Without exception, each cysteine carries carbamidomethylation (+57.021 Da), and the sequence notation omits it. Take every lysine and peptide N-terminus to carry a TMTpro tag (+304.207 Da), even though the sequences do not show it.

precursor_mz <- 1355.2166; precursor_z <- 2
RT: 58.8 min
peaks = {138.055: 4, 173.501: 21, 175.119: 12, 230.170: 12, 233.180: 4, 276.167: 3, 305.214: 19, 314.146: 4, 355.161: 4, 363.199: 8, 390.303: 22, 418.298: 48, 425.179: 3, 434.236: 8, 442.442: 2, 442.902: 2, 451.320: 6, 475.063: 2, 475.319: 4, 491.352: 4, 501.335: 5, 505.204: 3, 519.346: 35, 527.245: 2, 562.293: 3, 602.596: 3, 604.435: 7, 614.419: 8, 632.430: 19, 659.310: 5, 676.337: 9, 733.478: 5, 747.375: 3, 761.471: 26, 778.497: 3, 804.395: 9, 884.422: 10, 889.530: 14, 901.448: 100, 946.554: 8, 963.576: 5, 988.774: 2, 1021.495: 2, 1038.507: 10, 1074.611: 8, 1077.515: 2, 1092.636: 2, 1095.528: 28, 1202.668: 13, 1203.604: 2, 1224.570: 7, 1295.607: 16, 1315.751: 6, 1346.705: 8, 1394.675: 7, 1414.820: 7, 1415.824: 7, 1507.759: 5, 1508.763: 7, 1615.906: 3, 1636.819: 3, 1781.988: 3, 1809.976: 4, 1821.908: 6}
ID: LTLEQGQQLVAEGHPGANQASTR
Conf.: 99%
Not ruled out: none close
Modifications: only the fixed ones
Precursor mass error: +0.7 ppm
Measured neutral mass: 2708.419 Da
Residues whose order the peaks leave open: none
Peak identities: 175.119 y1, 276.167 y2, 363.199 y3, 434.236 y4, 562.293 y5, 676.337 y6, 747.375 y7, 804.395 y8, 901.448 y9, 1038.507 y10, 1095.528 y11, 1224.570 y12, 1295.607 y13, 1394.675 y14, 1507.759 y15, 418.298 b1, 519.346 b2, 632.430 b3, 761.471 b4, 889.530 b5, 946.554 b6, 1074.611 b7, 1202.668 b8, 1315.751 b9, 1414.820 b10, 659.310 y6-NH3, 884.422 y9-NH3, 1077.515 y11-H2O, 501.335 b2-H2O, 614.419 b3-H2O, 390.303 a1, 491.352 a2, 604.435 a3, 733.478 a4, 1346.705 prec-NH3++, 314.146 int(QGQ), 305.214 tag ion, 1415.824 b10 M+1, 1508.763 y15 M+1

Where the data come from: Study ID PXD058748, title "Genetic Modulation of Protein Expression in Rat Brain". Sample from Rattus norvegicus. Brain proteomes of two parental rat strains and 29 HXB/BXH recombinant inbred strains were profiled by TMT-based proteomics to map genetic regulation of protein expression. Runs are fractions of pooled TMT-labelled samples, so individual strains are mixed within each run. Proteins were digested with trypsin. These are HCD spectra acquired on Orbitrap Fusion.